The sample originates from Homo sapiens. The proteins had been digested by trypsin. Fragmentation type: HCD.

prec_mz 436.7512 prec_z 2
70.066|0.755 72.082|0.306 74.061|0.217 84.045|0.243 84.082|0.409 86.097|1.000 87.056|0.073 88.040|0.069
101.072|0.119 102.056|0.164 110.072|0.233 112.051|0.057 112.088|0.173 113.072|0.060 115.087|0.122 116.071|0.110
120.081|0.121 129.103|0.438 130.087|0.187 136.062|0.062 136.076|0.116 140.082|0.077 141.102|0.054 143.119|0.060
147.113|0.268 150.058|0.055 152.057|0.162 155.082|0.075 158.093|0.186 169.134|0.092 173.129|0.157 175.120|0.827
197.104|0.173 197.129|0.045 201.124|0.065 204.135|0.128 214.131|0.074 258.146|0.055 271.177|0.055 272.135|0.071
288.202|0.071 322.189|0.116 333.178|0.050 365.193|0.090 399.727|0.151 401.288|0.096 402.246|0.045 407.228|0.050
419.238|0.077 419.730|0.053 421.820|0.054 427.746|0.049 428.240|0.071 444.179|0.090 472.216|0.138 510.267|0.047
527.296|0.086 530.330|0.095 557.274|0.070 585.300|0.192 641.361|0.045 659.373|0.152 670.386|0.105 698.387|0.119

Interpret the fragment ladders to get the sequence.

In neutral form, the 2+ precursor at m/z 436.7512 has a mass of 871.488 Da.

The y-ion series, read from the C-terminus, with a start of 19.018 (water plus a proton):
y1 175.120: +156.102 = R
y2 288.202: +113.082 = L/I
y3 401.288: +113.086 = L/I
y4 530.330: +129.042 = E
y5 659.373: +129.043 = E
How far from the last y ion to MH+? 213.12 = possibly G + R, or N + V (order not shown)

Here is the b series, read from the N-terminus and starting from a proton (1.007):
b2 214.131: +213.124 = possibly G + R, or N + V (order not shown)
b4 472.216: +258.085 = a gap consistent with E + E
b5 585.300: +113.084 = L/I
b6 698.387: +113.087 = L/I
The gap from the last b ion to the whole peptide (MH+, less water) is 156.10, which corresponds to R

Result: [213.124]EELLR, incomplete where a mass is shown. Each L may be isoleucine.

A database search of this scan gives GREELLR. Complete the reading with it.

213.124 = GR (calculated 213.123)
Its calculated mass is 871.488 Da, and the precursor gives 871.488.

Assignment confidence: 98%
Peak labels: E-H2O immonium = 84.045; L/I immonium = 86.097; E immonium = 102.056; R-NH3 immonium = 112.088; y1-NH3 = 158.093; y1 = 175.120; b2-NH3 = 197.104; b2 = 214.131; y2-NH3 = 271.177; y2 = 288.202; y6-NH3++ = 399.727; y3 = 401.288; prec-H2O++ = 427.746; prec-NH3++ = 428.240; b4 = 472.216; y4 = 530.330; b5 = 585.300; y5-H2O = 641.361; y5 = 659.373; a6 = 670.386; b6 = 698.387